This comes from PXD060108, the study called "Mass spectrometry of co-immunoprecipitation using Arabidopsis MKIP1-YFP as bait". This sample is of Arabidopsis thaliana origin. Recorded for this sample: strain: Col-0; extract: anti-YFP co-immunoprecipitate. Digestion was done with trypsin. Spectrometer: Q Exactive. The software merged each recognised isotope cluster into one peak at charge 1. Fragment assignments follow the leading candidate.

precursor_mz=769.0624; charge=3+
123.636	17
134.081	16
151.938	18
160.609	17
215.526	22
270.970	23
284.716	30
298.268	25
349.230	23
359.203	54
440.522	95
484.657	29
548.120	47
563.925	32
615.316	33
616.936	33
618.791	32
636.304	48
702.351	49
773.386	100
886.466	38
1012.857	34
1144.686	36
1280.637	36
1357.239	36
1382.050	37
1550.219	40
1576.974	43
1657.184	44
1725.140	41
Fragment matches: 359.203 -> y3 +PSR, 615.316 -> y6 +NAA, 702.351 -> y7 +S, 773.386 -> y8 +A, 886.466 -> y9 +L
Peptide candidates:
1. KSNQSSTSLTNSALLASNAAPSR | 60%
2. other | 40%
Measured neutral mass: 2304.165 Da